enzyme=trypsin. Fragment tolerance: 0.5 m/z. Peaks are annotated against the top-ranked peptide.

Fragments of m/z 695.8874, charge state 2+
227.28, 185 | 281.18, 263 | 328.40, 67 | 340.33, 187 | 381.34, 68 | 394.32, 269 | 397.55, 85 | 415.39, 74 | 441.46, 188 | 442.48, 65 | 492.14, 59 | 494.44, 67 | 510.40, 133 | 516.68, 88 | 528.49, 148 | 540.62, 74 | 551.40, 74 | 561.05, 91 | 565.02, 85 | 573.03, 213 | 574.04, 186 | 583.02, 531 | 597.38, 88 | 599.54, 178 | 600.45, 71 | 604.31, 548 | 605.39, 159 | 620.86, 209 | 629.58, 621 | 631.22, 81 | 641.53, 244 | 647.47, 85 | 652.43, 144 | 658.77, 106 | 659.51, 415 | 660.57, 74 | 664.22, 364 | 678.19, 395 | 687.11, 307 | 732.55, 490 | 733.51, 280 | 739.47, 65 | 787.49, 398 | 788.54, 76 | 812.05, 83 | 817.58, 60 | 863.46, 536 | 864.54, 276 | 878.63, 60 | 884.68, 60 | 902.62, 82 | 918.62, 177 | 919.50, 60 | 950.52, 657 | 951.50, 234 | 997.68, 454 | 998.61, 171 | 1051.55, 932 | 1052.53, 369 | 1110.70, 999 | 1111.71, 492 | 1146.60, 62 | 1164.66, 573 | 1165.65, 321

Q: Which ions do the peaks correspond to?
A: y2 +M[Oxidation]D (281.18) | y5 +PII (604.31) | y6 +K (732.55) | y7 +M (863.46) | y8 +S (950.52) | y9 +T (1051.55) | y10 +I (1164.66) | y10++ (583.02) | b2 +LL (227.28) | b3 +I (340.33) | b4 +T (441.46) | b5 +S (528.49) | b6 +M (659.51) | b7 +K (787.49) | b8 +P (884.68) | b9 +I (997.68) | b10 +I (1110.70) | b11++ +M[Oxidation] (629.58) | y10-H2O (1146.60) | b5-H2O (510.40) | y3 or b7++ (394.32) | precursor-H2O++ (687.11) | b4 isotope (442.48) | y5 isotope (605.39) | b6 isotope (660.57) | y6 isotope (733.51) | b7 isotope (788.54) | y7 isotope (864.54) | y8 isotope (951.50) | b9 isotope (998.61) | y9 isotope (1052.53) | b10 isotope (1111.71) | y10 isotope (1165.65)

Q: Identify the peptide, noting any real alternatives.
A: LLITSMKPIIM[Oxidation]D, probability 0.99

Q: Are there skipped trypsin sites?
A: Zero.

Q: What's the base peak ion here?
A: The ion at m/z 1110.70 is b10, corresponding to the first 10 residues (LLITSMKPII), charge 1+.

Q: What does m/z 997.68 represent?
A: What appears at m/z 997.68 is b9, namely the first 9 residues (LLITSMKPI), charge 1+.